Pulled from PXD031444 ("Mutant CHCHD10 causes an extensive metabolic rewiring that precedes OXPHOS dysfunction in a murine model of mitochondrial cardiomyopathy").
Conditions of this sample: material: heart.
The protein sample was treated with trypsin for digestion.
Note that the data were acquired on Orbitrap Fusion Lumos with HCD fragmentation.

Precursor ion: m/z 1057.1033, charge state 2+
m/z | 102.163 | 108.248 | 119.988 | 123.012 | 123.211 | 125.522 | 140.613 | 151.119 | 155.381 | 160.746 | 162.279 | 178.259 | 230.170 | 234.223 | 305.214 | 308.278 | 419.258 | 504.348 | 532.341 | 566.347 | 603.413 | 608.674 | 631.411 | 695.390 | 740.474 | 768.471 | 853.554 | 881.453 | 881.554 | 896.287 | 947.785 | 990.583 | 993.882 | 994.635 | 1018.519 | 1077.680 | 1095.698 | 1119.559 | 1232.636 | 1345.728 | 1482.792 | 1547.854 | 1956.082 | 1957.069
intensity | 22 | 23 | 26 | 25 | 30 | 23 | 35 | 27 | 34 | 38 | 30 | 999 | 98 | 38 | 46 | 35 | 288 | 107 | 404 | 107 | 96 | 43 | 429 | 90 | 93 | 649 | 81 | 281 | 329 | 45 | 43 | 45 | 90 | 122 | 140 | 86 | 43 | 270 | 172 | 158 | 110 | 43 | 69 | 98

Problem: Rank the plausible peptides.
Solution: [+304.2071]-NLVHIITHGEEK[+304.2071]D - 0.99

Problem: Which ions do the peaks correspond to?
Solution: 305.214 tag ion; 419.258 b1; 504.348 a2; 532.341 b2; 566.347 y2; 603.413 a3; 631.411 b3; 695.390 y3; 740.474 a4; 768.471 b4; 853.554 a5; 881.453 y5; 881.554 b5; 990.583 b12 2+; 994.635 b6; 1018.519 y6; 1077.680 b7-H2O; 1119.559 y7; 1232.636 y8; 1345.728 y9; 1482.792 y10; 1547.854 b11